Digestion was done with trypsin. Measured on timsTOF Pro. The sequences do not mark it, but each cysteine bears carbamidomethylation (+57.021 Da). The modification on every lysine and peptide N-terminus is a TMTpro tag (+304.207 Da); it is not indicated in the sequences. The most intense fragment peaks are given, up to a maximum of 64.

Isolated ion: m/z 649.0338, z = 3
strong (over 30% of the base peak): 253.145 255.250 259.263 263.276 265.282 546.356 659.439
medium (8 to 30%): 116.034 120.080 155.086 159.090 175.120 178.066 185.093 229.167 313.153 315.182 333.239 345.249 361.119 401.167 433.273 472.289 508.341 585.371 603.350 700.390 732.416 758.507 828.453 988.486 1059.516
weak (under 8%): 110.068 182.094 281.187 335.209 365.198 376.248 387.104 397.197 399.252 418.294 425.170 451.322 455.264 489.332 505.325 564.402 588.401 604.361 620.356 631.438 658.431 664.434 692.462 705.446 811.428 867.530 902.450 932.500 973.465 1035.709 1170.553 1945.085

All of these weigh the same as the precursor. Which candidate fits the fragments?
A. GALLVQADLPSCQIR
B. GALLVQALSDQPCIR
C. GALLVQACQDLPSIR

C
b and y ions with a match: 7 for A, 7 for B and 11 for C.

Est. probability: 0.99
Assigned peaks: {"175.120": "y1", "433.273": "b2", "455.264": "y4-17", "472.289": "y4", "546.356": "b3", "585.371": "y5", "659.439": "b4", "700.390": "y6", "758.507": "b5", "811.428": "y7-17", "828.453": "y7", "988.486": "y8", "1059.516": "y9", "1170.553": "y10-17", "1945.085": "precursor"}